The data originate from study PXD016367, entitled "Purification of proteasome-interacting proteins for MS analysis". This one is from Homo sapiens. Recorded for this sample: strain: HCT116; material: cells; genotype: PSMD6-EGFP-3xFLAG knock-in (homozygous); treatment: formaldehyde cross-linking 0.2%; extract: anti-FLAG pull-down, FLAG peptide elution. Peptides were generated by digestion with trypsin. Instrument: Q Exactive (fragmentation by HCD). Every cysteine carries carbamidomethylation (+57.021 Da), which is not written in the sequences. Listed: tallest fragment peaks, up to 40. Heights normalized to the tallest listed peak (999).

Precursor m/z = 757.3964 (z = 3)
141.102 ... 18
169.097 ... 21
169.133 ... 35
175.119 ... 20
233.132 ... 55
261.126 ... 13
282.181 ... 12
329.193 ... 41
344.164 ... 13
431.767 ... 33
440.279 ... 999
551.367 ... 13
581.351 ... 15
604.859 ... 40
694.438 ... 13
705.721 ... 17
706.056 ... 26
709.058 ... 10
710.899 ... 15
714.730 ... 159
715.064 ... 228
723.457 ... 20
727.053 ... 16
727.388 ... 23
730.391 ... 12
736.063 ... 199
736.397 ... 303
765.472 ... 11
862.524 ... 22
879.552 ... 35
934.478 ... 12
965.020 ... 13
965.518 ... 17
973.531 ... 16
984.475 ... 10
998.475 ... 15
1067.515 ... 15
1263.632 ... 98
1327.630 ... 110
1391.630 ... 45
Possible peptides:
- M(+15.99)IM(+15.99)ATNRPDTLDPALLRPGR (prob. 90%)
Modified residues: oxidation on M1 and oxidation on M3; Chemical formula: C95H164N30O30S2; Theoretical neutral mass: 2269.1671 Da; Explained intensity: 74%; Bonds covered: 6 of 19; Taxon: Homo sapiens; Order taken from the database: M1-I2, M3-R7, P8-D9, T10-D12, P13-R17, P18-G19
Fragment annotation: int. PA-CO at 141.102 | int. PA at 169.097 | y(1)+ at 175.119 | a(2)+ at 233.132 | b(2)+ at 261.126 | int. PAL at 282.181 | y(3)+ at 329.193 | b(3)-CH4SO+ at 344.164 | y(8)-NH3++ at 431.767 | y(8)++ at 440.279 | int. PALLR at 551.367 | y(5)-NH3+ at 581.351 | y(11)++ at 604.859 | y(6)-NH3+ at 694.438 | y(13)++ at 710.899 | precursor-CH4SO+++ at 736.063 | precursor-CH4SO+++ M+1 at 736.397 | y(7)-NH3+ at 765.472 | y(8)-NH3+ at 862.524 | y(8)+ at 879.552 | b(9)-CH4SO+ at 998.475 | b(12)-CH4SO+ at 1327.630 | b(12)+ at 1391.630